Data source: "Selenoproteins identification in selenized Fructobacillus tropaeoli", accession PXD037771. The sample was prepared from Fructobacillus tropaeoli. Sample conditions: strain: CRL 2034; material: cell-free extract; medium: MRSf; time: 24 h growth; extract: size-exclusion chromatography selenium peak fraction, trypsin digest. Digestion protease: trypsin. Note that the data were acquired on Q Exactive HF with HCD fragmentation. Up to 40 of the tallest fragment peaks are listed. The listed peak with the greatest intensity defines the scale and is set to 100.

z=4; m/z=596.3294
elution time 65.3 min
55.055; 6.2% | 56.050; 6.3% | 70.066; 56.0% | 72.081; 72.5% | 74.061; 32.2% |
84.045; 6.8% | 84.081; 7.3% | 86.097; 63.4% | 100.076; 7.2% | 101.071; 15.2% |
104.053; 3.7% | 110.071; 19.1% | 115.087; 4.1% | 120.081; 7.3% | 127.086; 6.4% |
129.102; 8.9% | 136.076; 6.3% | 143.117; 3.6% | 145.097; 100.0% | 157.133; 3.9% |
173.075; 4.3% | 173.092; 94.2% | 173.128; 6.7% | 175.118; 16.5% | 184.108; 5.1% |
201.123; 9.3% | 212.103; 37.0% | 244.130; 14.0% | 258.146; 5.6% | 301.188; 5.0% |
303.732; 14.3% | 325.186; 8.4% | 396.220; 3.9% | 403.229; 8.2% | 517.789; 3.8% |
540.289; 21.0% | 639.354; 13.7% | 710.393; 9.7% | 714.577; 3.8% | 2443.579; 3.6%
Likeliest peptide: TAATGVVLAHVDGGVPNLAVHLDR
Posterior probability: 90%
Mods: none
Formula: C104H172N32O32
Precursor error: +2.9 ppm
Share of listed intensity explained: 80%
Bonds covered: 8 of 23
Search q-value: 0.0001
From protein: Glucose-6-phosphate isomerase (pgi, A0ABM9N0D9)
Species: Fructobacillus tropaeoli
Precursor neutral mass: 2381.288 Da
Order not fixed by the main ion series: T1-A2, T4-V15, P16-L18, L22-D23
Peaks accounted for:
70.07	imm. P
72.08	imm. V
74.06	a1
86.10	imm. L/I
110.07	imm. H
145.10	a2
173.09	b2
175.12	y1
184.11	internal PN-CO
212.10	internal PN
244.13	b3
258.15	internal TGV
325.19	internal PNL
403.23	y3
517.79	y9++
540.29	y4
639.35	y5
710.39	y6